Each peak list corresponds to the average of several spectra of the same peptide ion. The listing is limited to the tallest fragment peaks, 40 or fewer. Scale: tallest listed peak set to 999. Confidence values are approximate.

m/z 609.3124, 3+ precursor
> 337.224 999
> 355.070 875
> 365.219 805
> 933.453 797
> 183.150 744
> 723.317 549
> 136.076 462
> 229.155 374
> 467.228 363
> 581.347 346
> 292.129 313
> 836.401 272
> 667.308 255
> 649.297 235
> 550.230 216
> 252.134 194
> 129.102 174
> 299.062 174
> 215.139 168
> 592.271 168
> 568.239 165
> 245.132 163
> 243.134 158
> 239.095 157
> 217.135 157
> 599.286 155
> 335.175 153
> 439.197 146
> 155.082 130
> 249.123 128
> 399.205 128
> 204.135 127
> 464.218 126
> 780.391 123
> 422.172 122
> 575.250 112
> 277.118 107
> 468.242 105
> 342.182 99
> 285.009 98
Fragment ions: 204.135 y2 +GK, 335.175 y3 +M, 464.218 y4 +E, 592.271 y5 +Q, 723.317 y6 +M, 836.401 y7 +L, 933.453 y8 +P, 467.228 y8++, 277.118 b2 +EF, 568.239 b4 +YQ, 667.308 b5 +V, 780.391 b6 +L, 129.102 y1-H2O, 575.250 y5-NH3, 422.172 b3-H2O, 550.230 b4-H2O, 649.297 b5-H2O, 249.123 a2, 217.135 int. LM-CO, 245.132 int. LM, 292.129 int. YQ, 342.182 int. PLM, 439.197 int. FYQ, 599.286 int. PLMQE, 136.076 immonium Y
Peptide call: EFYQVLLPLMQEMGK
Certainty: 0.99
Monoisotopic mass: 1824.9154 Da; Explained intensity: 51%; Order not shown by the fragments: E1-F2, Y3-Q4, G14-K15

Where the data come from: Source species: Escherichia coli. For these spectra the fragmentation method was HCD.